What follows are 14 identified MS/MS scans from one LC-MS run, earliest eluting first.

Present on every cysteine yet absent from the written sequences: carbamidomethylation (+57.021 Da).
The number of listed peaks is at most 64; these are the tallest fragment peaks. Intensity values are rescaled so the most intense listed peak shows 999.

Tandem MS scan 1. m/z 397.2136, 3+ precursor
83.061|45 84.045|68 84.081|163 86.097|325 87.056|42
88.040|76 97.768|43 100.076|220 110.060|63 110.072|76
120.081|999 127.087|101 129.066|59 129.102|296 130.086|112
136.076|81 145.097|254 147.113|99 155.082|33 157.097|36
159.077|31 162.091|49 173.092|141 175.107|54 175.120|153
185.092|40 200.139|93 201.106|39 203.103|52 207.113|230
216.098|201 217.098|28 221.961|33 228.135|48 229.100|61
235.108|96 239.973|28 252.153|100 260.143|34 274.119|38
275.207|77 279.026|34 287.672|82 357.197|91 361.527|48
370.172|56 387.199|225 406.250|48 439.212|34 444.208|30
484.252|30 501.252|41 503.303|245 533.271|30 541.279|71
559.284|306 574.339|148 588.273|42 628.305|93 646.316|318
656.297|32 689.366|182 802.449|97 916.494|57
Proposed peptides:
- ATTNLDAPMKK: confident
Formula: C50H88N14O17S
Error: +1.4 ppm
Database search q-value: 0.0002
Order taken from the database: A1-T2
Peak annotations:
86.097  immonium L/I
129.102  y1-H2O+
145.097  a2+
503.303  y4+
689.366  y6+
84.081  immonium K-NH3
574.339  y5+
173.092  b2+
130.086  y1-NH3+
252.153  y4++
147.113  y1+
802.449  y7+
357.197  int. PMK
287.672  y5++
275.207  y2+
88.040  immonium D
916.494  y8+
370.172  b4-H2O+
406.250  y3+
87.056  immonium N
155.082  b2-H2O+
444.208  int. TNLD

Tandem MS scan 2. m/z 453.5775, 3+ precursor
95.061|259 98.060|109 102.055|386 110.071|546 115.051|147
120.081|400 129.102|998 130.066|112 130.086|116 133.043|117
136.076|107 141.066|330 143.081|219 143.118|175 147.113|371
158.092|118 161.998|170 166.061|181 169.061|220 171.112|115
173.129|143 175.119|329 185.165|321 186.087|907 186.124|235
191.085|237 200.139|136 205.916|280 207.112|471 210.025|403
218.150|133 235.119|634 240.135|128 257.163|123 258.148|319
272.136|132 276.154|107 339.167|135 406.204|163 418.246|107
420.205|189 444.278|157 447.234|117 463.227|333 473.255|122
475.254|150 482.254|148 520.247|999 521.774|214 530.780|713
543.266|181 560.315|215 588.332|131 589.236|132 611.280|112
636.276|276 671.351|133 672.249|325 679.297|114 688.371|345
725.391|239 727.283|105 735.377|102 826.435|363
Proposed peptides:
- ANIPHTHLAQEK: confident
Formula: C59H95N19O18
Error: +0.3 ppm
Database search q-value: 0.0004
Order taken from the database: A1-N2, A9-Q10
Peak annotations:
129.102  y1-H2O+
186.087  b2+
530.780  y9++
110.071  immonium H
102.055  immonium E
147.113  y1+
826.435  y7+
258.148  y2-H2O+
725.391  y6+
169.061  b2-NH3+
521.774  y9-H2O++
475.254  y4+
482.254  y8++
588.332  y5+
473.255  y8-H2O++
158.092  a2+
130.086  y1-NH3+
130.066  y2-NH3++
276.154  y2+

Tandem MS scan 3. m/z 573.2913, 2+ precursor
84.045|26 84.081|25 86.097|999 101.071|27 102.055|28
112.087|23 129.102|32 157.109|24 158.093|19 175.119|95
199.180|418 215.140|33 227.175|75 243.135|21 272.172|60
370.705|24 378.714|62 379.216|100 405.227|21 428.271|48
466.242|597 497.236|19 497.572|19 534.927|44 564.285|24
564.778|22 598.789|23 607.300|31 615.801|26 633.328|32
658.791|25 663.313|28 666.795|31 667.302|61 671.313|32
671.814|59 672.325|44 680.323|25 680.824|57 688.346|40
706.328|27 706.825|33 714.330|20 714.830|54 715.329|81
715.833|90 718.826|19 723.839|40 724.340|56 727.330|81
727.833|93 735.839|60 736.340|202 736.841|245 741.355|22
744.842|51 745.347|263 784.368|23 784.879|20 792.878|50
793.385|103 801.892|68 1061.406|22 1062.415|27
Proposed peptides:
- VDSRGPEVMR: fairly confident
Formula: C46H80N16O16S
Error: +1.9 ppm
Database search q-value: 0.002
Order taken from the database: V1-D2, S3-R4, G5-E7, V8-M9
Peak annotations:
466.242  y8++
175.119  y1+
688.346  y6+
671.313  y6-NH3+
102.055  immonium E
84.045  immonium E-H2O
564.285  parent-H2O++
157.109  y1-H2O+
112.087  immonium R-NH3
564.778  parent-NH3++
741.355  b7+
405.227  y3+
158.093  y1-NH3+

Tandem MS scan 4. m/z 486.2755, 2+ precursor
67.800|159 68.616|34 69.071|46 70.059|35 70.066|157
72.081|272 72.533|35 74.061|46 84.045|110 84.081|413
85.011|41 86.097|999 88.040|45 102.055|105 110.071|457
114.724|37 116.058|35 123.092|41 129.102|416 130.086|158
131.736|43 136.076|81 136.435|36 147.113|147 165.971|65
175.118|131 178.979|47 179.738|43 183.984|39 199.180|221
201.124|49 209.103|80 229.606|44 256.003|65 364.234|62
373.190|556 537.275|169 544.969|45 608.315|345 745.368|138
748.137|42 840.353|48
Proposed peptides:
- LIHAFSQR: fairly confident
Formula: C44H70N14O11
Error: +1.6 ppm
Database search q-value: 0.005
Order taken from the database: F5-Q7
Peak annotations:
86.097  immonium L/I
373.190  y6++
110.071  immonium H
608.315  y5+
199.180  a2+
537.275  y4+
745.368  y6+
175.118  y1+
84.045  immonium Q-NH3
209.103  int. HA
364.234  b3+

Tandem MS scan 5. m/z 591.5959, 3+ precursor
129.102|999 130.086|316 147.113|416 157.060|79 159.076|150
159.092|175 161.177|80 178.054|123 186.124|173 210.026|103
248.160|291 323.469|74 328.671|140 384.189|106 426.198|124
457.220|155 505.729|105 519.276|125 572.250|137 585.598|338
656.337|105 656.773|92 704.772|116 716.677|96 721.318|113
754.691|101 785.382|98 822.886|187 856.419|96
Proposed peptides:
- EGKEWDDGAEHDGVTK: confident
Formula: C74H109N21O30
Error: +0.5 ppm
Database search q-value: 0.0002
Order taken from the database: E1-W5, D12-V14
Peak annotations:
129.102  y1-H2O+
147.113  y1+
585.598  parent-H2O+++
130.086  y1-NH3+
248.160  y2+
159.092  immonium W
186.124  int. GK
457.220  y9++
159.076  a2+
328.671  y6++
572.250  y11++
519.276  y5+
426.198  b4-H2O+
704.772  b13-H2O++
384.189  y7-H2O++
656.337  y6+
505.729  y10-H2O++
785.382  y7+
856.419  y8+
656.773  y12-NH3++

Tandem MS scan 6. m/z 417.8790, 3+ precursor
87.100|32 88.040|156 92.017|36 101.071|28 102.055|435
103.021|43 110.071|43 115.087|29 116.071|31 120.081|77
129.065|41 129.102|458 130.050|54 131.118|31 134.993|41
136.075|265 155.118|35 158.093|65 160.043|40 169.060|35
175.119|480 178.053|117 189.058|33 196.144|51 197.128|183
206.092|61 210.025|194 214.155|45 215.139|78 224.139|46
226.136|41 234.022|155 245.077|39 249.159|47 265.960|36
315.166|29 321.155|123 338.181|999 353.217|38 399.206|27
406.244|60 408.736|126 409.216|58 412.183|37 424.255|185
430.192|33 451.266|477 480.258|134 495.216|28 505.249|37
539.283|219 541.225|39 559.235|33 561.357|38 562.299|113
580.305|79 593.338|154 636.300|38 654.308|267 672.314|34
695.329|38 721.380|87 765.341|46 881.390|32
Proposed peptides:
- ELKADDELYR: confident
Formula: C54H86N14O20
Error: +0.7 ppm
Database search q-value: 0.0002
Order taken from the database: E1-L2, A4-D5
Peak annotations:
338.181  y2+
175.119  y1+
451.266  y3+
102.055  a1+
654.308  b6-H2O+
136.075  immonium Y
539.283  b5-H2O+
424.255  b4-H2O+
88.040  immonium D
321.155  y2-NH3+
562.299  y4-H2O+
580.305  y4+
215.139  a2+
158.093  y1-NH3+
226.136  y3++
245.077  int. DE
695.329  y5+
353.217  b3-H2O+
505.249  y8++
672.314  b6+
430.192  int. KADD
881.390  y7+
315.166  int. KAD

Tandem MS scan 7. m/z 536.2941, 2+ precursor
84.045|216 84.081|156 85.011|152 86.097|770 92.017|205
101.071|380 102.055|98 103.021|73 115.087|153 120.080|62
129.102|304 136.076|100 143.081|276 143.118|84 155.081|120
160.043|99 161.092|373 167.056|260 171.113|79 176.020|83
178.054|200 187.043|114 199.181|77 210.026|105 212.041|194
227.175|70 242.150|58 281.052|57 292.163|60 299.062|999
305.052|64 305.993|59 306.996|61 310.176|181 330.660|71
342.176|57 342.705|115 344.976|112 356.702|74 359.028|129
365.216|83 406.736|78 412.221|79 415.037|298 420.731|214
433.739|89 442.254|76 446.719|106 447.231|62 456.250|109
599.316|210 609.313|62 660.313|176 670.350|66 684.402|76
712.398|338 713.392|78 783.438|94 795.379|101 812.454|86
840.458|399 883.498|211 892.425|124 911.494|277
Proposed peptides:
- AERELLQAAA: fairly confident
Formula: C45H78N14O16
Error: +1.5 ppm
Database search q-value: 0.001
Order taken from the database: A1-L5
Peak annotations:
86.097  immonium L/I
840.458  b7+
101.071  immonium Q
161.092  y2+
712.398  b6+
911.494  b8+
143.081  y2-H2O+
84.045  immonium E-H2O
420.731  b7++
883.498  a8+
599.316  b5+
456.250  b8++
102.055  immonium E
412.221  b7-NH3++
684.402  a6+
356.702  b6++
342.176  y4-H2O+

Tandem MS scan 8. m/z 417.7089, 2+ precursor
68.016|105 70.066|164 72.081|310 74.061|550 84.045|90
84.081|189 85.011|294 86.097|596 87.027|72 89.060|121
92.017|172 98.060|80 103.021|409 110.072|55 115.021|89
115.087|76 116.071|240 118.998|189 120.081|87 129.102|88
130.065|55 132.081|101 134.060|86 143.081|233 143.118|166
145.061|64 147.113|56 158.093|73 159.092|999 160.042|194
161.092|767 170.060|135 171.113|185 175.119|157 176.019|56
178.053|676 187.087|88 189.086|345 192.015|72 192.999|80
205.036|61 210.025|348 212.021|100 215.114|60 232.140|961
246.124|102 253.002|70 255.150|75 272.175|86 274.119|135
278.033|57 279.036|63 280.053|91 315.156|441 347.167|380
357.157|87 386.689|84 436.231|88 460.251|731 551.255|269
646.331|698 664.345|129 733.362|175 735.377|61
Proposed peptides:
- TSWLDGR: confident
Formula: C36H55N11O12
Error: +0.1 ppm
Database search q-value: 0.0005
Order taken from the database: none
Peak annotations:
159.092  immonium W
232.140  y2+
161.092  a2+
460.251  y4+
646.331  y5+
86.097  immonium L/I
74.061  a1+
315.156  y5-NH3++
347.167  y3+
189.086  b2+
733.362  y6+
175.119  y1+
274.119  int. SW
246.124  int. SW-CO
357.157  b3-H2O+
158.093  y1-NH3+
215.114  y2-NH3+

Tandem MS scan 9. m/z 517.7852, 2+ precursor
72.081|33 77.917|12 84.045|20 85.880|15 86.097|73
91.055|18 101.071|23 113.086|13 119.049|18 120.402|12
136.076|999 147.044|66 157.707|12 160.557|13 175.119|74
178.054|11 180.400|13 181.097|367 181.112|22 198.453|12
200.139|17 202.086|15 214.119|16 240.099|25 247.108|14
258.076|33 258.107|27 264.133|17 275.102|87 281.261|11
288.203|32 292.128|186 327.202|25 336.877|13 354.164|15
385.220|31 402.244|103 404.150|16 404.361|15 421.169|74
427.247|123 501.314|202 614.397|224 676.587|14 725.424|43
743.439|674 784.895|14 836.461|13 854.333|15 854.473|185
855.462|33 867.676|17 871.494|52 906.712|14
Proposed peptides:
- YQEIVNIR: confident
Formula: C46H75N13O14
Error: +0.2 ppm
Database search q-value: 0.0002
Order taken from the database: none
Peak annotations:
136.076  immonium Y
743.439  y6+
614.397  y5+
501.314  y4+
292.128  b2+
854.473  y7-NH3+
427.247  y7-H2O++
402.244  y3+
275.102  b2-NH3+
175.119  y1+
421.169  b3+
86.097  immonium L/I
871.494  y7+
725.424  y6-H2O+
72.081  immonium V
288.203  y2+
385.220  y3-NH3+
258.107  int. QE
240.099  int. QE-H2O
327.202  int. IVN
101.071  immonium Q
84.045  immonium E-H2O
264.133  a2+
404.150  b3-NH3+
214.119  int. VN

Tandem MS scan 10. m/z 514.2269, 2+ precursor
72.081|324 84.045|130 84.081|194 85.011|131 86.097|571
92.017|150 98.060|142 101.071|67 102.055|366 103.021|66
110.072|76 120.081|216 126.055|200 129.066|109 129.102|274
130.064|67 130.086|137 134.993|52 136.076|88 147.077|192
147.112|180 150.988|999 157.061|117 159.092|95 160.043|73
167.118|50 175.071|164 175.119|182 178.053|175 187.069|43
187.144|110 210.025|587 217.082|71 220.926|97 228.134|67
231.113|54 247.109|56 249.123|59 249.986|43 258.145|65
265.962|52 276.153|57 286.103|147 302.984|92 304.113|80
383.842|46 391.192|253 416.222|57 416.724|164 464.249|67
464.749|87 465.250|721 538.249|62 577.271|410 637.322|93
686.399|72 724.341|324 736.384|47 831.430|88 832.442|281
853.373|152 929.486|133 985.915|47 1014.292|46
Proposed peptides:
- SSEFWSER: confident
Formula: C45H62N12O16
Error: -1.4 ppm
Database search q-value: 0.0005
Order taken from the database: S6-E7
Peak annotations:
577.271  y4+
102.055  immonium E
724.341  y5+
391.192  y3+
120.081  immonium F
147.077  a2+
175.119  y1+
175.071  b2+
853.373  y6+
286.103  b3-H2O+
84.045  immonium E-H2O
157.061  b2-H2O+
159.092  immonium W
304.113  b3+

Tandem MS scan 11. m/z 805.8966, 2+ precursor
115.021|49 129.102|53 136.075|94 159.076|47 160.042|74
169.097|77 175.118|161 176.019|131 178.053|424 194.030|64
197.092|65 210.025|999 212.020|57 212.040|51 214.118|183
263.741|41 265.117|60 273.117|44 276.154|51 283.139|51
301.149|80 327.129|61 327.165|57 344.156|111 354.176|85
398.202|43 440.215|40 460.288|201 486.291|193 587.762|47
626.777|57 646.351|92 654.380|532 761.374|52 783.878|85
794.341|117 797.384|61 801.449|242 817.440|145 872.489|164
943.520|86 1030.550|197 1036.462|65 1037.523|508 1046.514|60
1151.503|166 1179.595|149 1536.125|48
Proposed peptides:
- TGSRYNDLEDTLAR: fairly confident
Formula: C66H107N21O26
Error: +5.6 ppm
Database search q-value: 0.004
Order taken from the database: T1-G2, S3-Y5, N6-D7, L8-E9, L12-A13
Peak annotations:
460.288  y4+
1151.503  b10+
175.118  y1+
817.440  y7+
794.341  b7+
136.075  immonium Y
1036.462  b9+
797.384  parent-NH3++
1046.514  y9+
626.777  b11++
159.076  b2+

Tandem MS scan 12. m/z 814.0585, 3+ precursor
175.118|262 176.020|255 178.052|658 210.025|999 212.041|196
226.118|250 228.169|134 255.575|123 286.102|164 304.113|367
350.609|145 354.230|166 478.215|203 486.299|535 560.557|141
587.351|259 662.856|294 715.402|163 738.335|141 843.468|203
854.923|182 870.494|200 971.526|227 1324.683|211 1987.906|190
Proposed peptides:
- STDLYTSSSSSPQQQQQTPTIR: fairly confident
Formula: C100H162N30O41
Error: +0.9 ppm
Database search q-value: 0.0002
Order taken from the database: S1-D3, L4-S11, P12-Q14, P19-I21
Peak annotations:
486.299  y4+
304.113  b3+
662.856  y11++
175.118  y1+
587.351  y5+
226.118  int. PQ
971.526  y8+
1324.683  y11+
843.468  y7+
286.102  b3-H2O+
715.402  y6+

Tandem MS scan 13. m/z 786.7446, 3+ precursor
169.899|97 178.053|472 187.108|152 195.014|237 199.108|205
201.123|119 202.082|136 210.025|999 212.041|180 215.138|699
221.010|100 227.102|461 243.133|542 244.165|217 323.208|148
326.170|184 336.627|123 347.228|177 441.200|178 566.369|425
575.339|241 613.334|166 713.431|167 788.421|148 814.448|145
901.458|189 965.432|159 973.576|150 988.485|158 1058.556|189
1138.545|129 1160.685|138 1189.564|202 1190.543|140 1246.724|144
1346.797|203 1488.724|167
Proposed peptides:
- LELDASKIWLSNSNPDLDLSK: fairly confident
Formula: C104H168N26O36
Error: +0.2 ppm
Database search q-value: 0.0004
Order taken from the database: L1-E2, L3-I8, W9-L10, S11-N12, N14-D16, L17-D18, L19-K21
Peak annotations:
215.138  a2+
243.133  b2+
575.339  y5+
1189.564  y11+
1058.556  y19++
901.458  y8+
326.170  int. PDL
441.200  int. PDLD
347.228  y3+
1488.724  y13+
988.485  y9+

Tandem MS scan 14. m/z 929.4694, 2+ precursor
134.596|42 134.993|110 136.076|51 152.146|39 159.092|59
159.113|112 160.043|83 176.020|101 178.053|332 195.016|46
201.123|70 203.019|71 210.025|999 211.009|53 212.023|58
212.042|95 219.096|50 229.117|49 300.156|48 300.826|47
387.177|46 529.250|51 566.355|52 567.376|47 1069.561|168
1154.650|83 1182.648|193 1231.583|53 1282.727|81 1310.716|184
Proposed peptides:
- DIASQIRDGLLQGNSAAE: fairly confident
Formula: C76H128N24O30
Error: +0.8 ppm
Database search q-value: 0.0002
Order taken from the database: D1-I2, S4-L10, G13-A16, A17-E18
Peak annotations:
1182.648  b11+
1310.716  b12+
1069.561  b10+
1154.650  a11+
201.123  a2+
219.096  y2+
229.117  b2+
300.156  b3+

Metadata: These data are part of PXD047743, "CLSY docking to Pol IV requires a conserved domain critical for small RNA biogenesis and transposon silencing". Material from Arabidopsis thaliana was analysed. Experimental condition: material: flowers, immunoprecipitated. Protease: trypsin. The spectra were recorded on Q Exactive.